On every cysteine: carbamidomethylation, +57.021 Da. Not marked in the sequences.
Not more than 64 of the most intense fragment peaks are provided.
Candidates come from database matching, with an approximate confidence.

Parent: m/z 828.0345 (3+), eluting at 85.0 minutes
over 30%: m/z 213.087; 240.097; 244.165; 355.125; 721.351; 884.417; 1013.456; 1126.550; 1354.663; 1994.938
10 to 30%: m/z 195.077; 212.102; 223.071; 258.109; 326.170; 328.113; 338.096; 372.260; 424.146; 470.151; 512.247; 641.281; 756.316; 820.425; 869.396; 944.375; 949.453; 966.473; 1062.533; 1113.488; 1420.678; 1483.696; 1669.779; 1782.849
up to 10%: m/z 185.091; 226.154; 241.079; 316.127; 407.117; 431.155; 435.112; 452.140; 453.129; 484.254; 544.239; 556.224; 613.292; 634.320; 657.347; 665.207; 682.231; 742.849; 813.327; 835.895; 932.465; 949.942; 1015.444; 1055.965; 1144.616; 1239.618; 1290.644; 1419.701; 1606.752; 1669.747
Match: EQDDPDLWEDLLEYSM[+15.9949]DKPK
ID confidence: near certain
Precursor mass error: -3.1 ppm
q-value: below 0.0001
Protein match: Vps41 beta-propeller domain-containing protein (SMACR_07507, A0A8S8ZB61)
Protein positions: 1102-1121
Taxon: Sordaria macrospora
Observed mass: 2481.082 Da
Residues whose order the peaks leave open: E1-Q2, M16-D17, P19-K20
Ion assignments:
185.091 DP-28 internal
213.087 DP internal
226.154 y2-18
240.097 b2-18
241.079 b2-17
244.165 y2
258.109 b2
316.127 WE internal
326.170 PDL internal
328.113 DDP internal
355.125 b3-18
372.260 y3
431.155 WED internal
470.151 b4-18
512.247 PDLW internal
544.239 DLWE internal
634.320 y5
682.231 b6-18
721.351 y6
756.316 PDLWED internal
813.327 b7
884.417 y7
949.453 y15^2
1013.456 y8
1126.550 y9
1239.618 y10
1354.663 y11
1419.701 y12-64
1483.696 y12
1669.779 y13
1782.849 y14
1994.938 y16

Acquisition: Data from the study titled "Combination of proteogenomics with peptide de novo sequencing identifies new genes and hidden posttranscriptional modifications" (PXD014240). The analysed material came from Sordaria macrospora. Conditions of this sample: strain: R19027 (wild type); genotype: wild type; genome: PRJNA391581; material: mycelium; time: 7 days; medium: BMM liquid medium; method: trypsin digestion, pH 8. The protease here was trypsin.